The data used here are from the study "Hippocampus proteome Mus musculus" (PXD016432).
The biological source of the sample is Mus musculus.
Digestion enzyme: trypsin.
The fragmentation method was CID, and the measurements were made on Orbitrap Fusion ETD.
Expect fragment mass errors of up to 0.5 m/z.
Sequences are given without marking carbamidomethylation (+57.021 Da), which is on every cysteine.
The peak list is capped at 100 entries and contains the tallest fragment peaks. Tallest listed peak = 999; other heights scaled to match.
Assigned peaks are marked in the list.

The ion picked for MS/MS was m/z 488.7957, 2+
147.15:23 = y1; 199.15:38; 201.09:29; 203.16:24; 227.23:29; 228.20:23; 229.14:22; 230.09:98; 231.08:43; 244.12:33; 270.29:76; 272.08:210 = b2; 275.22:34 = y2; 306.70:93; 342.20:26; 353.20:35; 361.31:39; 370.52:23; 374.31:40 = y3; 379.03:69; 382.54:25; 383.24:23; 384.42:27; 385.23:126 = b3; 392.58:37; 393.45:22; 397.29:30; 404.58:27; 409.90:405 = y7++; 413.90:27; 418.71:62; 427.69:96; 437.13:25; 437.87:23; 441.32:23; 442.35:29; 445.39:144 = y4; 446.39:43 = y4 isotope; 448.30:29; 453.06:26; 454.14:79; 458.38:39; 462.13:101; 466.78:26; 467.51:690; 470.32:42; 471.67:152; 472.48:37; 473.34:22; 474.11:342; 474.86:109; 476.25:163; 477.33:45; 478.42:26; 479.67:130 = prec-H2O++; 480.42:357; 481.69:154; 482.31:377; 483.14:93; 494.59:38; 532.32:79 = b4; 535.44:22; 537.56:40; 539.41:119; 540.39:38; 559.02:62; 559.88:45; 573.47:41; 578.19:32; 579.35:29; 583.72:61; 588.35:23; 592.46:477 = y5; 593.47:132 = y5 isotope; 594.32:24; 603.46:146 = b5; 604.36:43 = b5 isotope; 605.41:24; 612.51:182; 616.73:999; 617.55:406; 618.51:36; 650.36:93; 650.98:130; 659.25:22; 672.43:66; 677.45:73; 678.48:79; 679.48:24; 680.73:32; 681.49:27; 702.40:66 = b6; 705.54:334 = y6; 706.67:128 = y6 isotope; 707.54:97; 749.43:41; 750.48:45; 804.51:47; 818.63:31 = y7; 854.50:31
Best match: (carb)-DIIFAVKK
ID confidence: strong, 85%
PTMs: carbamylation on the N-terminus; Chemical formula: C46H77N11O12; Precursor error: +1.6 ppm; Share of listed intensity explained: 27%; Cleavages seen: 7 of 7; Taxon: Mus musculus; Observed mass: 975.577 Da